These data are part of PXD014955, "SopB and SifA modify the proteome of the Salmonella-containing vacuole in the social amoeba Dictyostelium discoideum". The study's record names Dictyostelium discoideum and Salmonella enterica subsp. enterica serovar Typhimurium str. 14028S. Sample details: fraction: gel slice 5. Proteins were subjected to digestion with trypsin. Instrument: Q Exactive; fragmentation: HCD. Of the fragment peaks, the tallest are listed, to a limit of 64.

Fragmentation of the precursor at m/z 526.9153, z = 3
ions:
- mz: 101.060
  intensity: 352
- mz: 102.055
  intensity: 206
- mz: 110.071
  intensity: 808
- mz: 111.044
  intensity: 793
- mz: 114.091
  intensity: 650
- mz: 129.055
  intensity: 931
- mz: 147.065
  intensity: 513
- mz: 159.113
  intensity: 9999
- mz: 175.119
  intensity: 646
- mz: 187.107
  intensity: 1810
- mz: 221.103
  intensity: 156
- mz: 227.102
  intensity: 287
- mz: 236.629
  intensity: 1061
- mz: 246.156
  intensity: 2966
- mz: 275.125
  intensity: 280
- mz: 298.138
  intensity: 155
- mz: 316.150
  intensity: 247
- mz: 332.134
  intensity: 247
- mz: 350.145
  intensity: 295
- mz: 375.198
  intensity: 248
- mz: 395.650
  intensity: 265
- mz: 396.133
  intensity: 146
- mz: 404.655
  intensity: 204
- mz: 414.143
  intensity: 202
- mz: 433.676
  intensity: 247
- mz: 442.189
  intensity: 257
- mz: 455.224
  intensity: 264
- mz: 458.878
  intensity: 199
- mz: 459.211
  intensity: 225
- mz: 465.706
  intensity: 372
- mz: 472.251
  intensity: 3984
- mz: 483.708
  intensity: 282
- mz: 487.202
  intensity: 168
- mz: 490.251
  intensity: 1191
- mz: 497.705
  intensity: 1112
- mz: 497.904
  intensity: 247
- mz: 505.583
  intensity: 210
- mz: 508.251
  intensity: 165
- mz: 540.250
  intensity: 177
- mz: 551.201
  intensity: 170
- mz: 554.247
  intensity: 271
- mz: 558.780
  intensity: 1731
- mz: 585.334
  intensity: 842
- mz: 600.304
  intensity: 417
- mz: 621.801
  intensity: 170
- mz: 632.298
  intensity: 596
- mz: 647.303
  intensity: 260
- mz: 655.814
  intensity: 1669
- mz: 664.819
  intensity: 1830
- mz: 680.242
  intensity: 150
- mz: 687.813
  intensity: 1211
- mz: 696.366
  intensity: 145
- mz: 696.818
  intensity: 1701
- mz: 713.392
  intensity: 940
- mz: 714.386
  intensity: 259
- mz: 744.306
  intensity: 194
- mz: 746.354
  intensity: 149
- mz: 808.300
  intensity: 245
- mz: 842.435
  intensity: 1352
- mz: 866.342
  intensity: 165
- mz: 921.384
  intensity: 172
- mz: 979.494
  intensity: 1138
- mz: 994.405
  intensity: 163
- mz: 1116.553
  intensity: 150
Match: SVEM(+15.99)HHEQLPEAR
Probability correct: 99%
Mods: oxidation on M4; Molecular formula: C65H103N21O23S; Mass error: -1.0 ppm; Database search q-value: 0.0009; Residues whose order the peaks leave open: none
Peak annotations:
imm(E) 102.06
imm(H) 110.07
a2 159.11
y1 175.12
b2 187.11
int(PE) 227.10
y4++ 236.63
y2 246.16
int(HH) 275.13
b3-H2O 298.14
b3 316.15
y3 375.20
int(EM(+15.99)H-H2O) 396.13
int(EM(+15.99)H) 414.14
b7++ 433.68
y4-NH3 455.22
y4 472.25
y8++ 490.25
b8++ 497.71
y12+++ 497.90
parent-CH4SO+++ 505.58
int(HEQL) 508.25
int(EM(+15.99)HH) 551.20
b9++ 554.25
y9++ 558.78
y5 585.33
y10++ 632.30
y11-CH4SO++ 664.82
y11-H2O++ 687.81
y6-NH3 696.37
y11++ 696.82
y6 713.39
y12++ 746.35
y7 842.44
b7 866.34
y8 979.49
b8 994.41
y9 1116.55